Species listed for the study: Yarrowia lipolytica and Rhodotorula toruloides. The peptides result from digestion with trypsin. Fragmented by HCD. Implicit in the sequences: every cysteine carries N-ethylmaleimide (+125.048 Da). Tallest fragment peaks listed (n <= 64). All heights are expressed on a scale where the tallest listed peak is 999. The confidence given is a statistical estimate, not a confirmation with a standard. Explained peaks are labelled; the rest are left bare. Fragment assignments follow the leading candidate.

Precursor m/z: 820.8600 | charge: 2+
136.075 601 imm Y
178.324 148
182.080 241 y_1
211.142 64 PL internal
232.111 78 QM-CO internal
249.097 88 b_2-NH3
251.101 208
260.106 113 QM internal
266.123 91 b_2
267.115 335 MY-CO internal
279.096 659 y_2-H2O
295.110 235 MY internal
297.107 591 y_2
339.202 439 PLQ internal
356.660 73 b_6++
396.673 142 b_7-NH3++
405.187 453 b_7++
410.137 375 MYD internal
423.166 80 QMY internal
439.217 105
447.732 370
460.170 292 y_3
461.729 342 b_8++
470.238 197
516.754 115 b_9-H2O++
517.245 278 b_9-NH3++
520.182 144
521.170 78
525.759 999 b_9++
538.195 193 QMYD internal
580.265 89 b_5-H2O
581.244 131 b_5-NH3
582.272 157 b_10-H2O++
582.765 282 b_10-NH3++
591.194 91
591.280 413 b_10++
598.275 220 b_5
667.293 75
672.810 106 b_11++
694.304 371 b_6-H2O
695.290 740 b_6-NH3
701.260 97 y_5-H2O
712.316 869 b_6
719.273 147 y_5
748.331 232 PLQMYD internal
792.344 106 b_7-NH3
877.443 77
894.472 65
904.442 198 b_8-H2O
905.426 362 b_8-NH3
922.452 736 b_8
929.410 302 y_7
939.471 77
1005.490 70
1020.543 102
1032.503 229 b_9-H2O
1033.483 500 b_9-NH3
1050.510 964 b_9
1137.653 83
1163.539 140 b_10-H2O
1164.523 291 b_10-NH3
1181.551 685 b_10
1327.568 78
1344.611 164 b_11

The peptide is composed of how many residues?
13 residues long.

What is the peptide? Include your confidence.
QHGFQNPLQMYDY (99%)

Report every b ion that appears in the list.
b2, b5, b6, b7, b8, b9, b10 and b11.

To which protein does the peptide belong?
ubiquitinyl hydrolase 1 (Rt10032_c08g3463, A0A511KHV7, Rhodotorula toruloides), residues 852 to 864; number of other genes with the same peptide: 3.